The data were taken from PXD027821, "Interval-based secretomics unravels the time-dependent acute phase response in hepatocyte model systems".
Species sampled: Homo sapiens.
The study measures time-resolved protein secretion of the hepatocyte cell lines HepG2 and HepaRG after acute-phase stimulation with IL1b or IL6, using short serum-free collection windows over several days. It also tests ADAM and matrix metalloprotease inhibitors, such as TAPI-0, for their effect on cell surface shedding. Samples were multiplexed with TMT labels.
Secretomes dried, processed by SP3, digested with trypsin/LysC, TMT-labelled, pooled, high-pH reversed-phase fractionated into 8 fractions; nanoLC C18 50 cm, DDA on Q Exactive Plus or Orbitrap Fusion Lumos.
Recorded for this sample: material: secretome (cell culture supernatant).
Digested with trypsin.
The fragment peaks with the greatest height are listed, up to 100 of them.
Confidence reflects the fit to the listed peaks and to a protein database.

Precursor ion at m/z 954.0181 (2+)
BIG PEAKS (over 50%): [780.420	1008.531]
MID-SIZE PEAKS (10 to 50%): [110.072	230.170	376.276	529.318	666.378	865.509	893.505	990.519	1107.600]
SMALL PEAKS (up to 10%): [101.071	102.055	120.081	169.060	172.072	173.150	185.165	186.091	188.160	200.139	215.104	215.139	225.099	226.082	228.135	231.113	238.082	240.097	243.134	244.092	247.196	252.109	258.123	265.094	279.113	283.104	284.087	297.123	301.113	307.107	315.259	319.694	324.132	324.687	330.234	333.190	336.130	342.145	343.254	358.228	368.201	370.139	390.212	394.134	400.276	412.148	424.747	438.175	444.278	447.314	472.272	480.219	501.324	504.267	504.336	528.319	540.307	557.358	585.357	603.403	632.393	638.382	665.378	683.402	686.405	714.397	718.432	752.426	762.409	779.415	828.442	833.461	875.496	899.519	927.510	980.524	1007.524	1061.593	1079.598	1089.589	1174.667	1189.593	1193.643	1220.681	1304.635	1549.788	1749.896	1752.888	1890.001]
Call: (+229.16)-QNLENVFDDVQK(+229.16) - confident
Precursor mass error: +0.8 ppm
Bond coverage: 11 of 11
Protein match: Golgin subfamily A member 4 (GOLGA4, Q13439)
Location: 1829-1840
Measured neutral mass: 1906.022 Da
Matched peaks:
immonium Q	101.071
immonium E	102.055
immonium F	120.081
whole tag	230.170
a1	330.234
b1	358.228
y1	376.276
a2	444.278
b2	472.272
y2	504.336
y7++	540.307
a3	557.358
b3	585.357
y3	603.403
a4	686.405
b4	714.397
y4	718.432
b5	828.442
y5	833.461
a6	899.519
b6	927.510
y6	980.524
y7-H2O	1061.593
y7	1079.598
b8	1189.593
y8	1193.643
b9	1304.635